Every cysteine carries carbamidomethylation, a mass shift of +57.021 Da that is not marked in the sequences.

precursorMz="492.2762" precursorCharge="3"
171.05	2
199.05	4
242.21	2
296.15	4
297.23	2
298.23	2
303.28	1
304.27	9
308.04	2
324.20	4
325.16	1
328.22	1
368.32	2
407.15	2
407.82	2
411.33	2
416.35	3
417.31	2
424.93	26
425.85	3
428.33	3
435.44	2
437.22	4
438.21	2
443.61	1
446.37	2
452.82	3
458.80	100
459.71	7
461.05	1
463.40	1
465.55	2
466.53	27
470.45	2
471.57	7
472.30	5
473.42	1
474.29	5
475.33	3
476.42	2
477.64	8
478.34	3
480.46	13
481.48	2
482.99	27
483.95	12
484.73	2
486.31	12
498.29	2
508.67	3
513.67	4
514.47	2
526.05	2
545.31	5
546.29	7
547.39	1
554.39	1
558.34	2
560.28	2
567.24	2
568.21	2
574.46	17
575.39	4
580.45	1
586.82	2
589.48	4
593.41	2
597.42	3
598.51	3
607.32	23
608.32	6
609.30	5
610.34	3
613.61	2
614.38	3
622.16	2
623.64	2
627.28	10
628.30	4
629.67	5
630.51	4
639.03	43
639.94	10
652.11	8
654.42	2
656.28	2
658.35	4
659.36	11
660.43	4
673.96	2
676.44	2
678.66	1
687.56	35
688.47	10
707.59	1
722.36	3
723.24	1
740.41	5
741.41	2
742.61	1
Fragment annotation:
mz,ion
411.33,y3
607.32,y5
304.27,y5++
424.93,y7++
574.46,y10++
639.03,y11++
687.56,y12++
458.80,y12+++
199.05,b2
627.28,b6
740.41,b7
486.31,p-H2O+++
608.32,y5 13C
628.30,b6 13C
741.41,b7 13C
Putative IDs:
1) TPEGIEIKPVYTK (prob. 99%)
Modifications: none
Molecular formula: C68H111N15O21
Theoretical neutral mass: 1473.8079 Da
Mass error: -0.8 ppm
Explained intensity: 48%
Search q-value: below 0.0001
Neutral mass: 1473.807 Da
Order taken from the database: G4-E6, P9-V10, Y11-K13

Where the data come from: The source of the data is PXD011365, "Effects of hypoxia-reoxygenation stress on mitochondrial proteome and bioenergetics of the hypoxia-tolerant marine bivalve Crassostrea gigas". Source organism: Magallana gigas. Recorded for this sample: material: gill mitochondria; extract: phosphoprotein-enriched mitochondrial proteins. The protease used was trypsin. Fragment masses are of low resolution, good to about 0.5 m/z.